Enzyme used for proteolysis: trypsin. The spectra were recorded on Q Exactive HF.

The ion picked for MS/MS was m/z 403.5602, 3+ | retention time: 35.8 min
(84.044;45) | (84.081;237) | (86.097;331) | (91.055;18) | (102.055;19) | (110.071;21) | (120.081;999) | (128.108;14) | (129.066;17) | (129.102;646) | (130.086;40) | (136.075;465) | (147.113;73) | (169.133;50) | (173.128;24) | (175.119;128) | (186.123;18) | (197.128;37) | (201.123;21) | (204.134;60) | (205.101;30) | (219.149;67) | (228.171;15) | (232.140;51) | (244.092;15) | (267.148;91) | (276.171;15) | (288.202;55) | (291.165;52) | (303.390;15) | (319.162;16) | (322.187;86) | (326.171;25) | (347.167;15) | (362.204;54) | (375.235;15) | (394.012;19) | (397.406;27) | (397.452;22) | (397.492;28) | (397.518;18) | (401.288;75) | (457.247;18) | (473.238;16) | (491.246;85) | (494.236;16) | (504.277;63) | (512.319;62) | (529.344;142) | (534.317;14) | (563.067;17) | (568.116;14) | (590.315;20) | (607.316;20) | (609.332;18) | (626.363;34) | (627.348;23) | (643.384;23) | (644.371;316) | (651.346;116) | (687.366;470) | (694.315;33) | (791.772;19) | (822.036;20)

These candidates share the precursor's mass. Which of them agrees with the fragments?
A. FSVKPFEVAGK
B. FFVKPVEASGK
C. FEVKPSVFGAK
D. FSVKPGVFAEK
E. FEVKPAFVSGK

Answer: B, FFVKPVEASGK. For the b and y ions, the match counts are 2 for A, 7 for B, 2 for C, 1 for D and 4 for E.

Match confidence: 99%
Ion assignments:
immonium F 120.081
y(1)-H2O 129.102
y(7) 687.366
immonium K-NH3 84.081
a(2) 267.148
y(5) 491.246
y(1) 147.113
y(2) 204.134
y(4) 362.204
y(3) 291.165
immonium E-H2O 84.044
y(1)-NH3 130.086
internal-PVE 326.171
y(6) 590.315
immonium E 102.055
y(2)-H2O 186.123
y(5)-H2O 473.238